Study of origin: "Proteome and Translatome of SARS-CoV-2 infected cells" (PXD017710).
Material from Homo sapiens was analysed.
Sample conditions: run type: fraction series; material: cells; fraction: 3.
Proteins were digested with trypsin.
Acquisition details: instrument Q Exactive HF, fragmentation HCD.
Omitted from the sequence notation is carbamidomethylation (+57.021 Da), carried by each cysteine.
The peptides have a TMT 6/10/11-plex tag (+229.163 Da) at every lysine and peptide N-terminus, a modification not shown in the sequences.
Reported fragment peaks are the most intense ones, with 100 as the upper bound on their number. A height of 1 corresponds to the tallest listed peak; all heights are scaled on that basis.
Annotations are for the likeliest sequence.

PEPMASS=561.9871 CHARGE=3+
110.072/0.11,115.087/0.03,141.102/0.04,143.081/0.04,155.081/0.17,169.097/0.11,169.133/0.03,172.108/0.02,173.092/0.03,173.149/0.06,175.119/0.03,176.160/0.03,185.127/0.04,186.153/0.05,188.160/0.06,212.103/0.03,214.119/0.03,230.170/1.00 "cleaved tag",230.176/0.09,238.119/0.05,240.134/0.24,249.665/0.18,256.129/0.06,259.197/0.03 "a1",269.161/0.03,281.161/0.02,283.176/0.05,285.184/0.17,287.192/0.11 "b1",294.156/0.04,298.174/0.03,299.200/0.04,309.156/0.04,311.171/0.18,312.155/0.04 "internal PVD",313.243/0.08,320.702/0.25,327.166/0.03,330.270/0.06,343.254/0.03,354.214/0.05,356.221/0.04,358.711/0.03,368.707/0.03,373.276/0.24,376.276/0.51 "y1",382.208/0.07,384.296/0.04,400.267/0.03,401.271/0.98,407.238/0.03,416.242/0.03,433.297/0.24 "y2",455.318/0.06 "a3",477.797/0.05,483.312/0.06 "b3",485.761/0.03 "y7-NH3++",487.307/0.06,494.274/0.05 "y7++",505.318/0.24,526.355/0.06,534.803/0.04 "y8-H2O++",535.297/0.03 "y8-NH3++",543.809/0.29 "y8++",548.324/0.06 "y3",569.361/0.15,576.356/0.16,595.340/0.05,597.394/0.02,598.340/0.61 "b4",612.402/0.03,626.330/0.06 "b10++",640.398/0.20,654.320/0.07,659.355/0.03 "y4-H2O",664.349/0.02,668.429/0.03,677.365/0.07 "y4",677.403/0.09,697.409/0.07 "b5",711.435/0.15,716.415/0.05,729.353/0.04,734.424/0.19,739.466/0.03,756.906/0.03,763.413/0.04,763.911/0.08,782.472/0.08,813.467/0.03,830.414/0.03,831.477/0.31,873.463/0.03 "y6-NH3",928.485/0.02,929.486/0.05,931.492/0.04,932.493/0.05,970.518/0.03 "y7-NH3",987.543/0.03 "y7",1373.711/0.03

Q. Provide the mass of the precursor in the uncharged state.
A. From (m/z − 1.00728) × 3 we get 1682.939 Da.

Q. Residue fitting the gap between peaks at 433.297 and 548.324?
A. Delta = 115.027; match: aspartate (D) (residue mass 115.027).

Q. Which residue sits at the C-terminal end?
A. K, that is, lysine.

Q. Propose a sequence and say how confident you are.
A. GPVDVPGREDGK
Certainty: 99%

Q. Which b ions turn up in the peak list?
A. b1, b3, b4, b5 and b10.

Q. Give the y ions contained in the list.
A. y1, y2, y3, y4, y7 and y8.

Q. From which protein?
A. Solute carrier family 38 member 10 (SLC38A10, Q9HBR0), residues 461 to 472.

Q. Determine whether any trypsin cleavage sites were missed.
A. Cleavage did not occur after R8; the total is 1.